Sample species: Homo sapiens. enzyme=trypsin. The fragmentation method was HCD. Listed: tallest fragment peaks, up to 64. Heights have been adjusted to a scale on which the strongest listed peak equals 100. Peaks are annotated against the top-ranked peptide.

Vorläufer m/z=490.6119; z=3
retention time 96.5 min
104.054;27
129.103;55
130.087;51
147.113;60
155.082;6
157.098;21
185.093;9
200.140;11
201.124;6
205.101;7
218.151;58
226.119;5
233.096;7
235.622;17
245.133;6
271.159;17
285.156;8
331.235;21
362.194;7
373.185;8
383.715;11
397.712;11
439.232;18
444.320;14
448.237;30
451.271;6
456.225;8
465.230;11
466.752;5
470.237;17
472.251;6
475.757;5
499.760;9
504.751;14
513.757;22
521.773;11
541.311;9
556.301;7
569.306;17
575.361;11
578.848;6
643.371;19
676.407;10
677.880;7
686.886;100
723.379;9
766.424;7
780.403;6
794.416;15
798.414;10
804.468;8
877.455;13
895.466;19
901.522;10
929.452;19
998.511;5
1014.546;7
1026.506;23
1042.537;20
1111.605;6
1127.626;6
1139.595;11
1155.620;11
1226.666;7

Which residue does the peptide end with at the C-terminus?
K, that is, lysine.

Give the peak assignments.
* 147.113 = y1 +K
* 218.151 = y2 +A
* 331.235 = y3 +L
* 444.320 = y4 +L
* 575.361 = y5 +M
* 676.407 = y6 +T
* 804.468 = y8 +GA
* 901.522 = y9 +P
* 578.848 = y11^2 +RV
* 643.371 = y12^2 +E
* 686.886 = y13^2 +S
* 185.093 = b2 +PS
* 470.237 = b4 +ER
* 235.622 = b4^2
* 569.306 = b5 +V
* 285.156 = b5^2
* 723.379 = b7 +PG
* 362.194 = b7^2
* 794.416 = b8 +A
* 397.712 = b8^2
* 895.466 = b9 +T
* 448.237 = b9^2
* 1026.506 = b10 +M
* 513.757 = b10^2
* 1139.595 = b11 +L
* 129.103 = y1-H2O
* 130.087 = y1-NH3
* 200.140 = y2-H2O
* 201.124 = y2-NH3
* 677.880 = y13-H2O^2
* 877.455 = b9-H2O
* 439.232 = b9-H2O^2
* 504.751 = b10-H2O^2
* 157.098 = a2
* 541.311 = a5
* 766.424 = a8
* 998.511 = a10
* 155.082 = internal PG
* 205.101 = internal TM-CO
* 226.119 = internal PGA
* 233.096 = internal TM
* 245.133 = internal ML
* 373.185 = internal SER
* 472.251 = internal SERV
* 104.054 = imm M

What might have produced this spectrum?
PSERVPGATMLLAK, 99%